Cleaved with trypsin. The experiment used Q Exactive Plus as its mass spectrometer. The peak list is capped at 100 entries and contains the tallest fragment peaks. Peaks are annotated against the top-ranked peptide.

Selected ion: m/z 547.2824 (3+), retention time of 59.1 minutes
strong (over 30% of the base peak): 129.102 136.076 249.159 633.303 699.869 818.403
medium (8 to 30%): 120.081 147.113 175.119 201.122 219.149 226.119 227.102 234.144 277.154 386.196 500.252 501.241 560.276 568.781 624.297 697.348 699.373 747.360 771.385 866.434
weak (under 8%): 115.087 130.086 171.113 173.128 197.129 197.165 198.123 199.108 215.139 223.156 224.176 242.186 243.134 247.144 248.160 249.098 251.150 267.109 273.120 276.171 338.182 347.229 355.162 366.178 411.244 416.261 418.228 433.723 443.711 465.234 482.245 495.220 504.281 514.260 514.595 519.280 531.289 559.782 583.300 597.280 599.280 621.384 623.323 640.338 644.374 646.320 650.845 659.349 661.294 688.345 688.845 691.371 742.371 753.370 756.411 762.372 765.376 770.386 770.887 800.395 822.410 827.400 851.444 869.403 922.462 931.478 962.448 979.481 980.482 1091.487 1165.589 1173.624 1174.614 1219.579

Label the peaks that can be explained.
175.12 → y1 +R
501.24 → y5
771.39 → y8 +GGR
386.20 → y8^2
443.71 → y9^2 +D
500.25 → y10^2 +L
568.78 → y11^2 +H
633.30 → y12^2 +E
697.35 → y13^2 +K
465.23 → y13^3
770.89 → y14^2 +F
514.26 → y14^3
247.14 → b2 +VF
504.28 → b4 +KE
273.12 → y2-17
753.37 → y8-18
624.30 → y12-18^2
688.35 → y13-18^2
762.37 → y14-17^2
623.32 → b5-18
851.44 → b7-18
219.15 → a2
366.18 → internal HLD
495.22 → internal EHLD
120.08 → Imm-F
514.60 → y14^3 M+1
688.85 → y13-18^2 M+1

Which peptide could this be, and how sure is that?
VFKEHLDGGRPGGDR (0.99)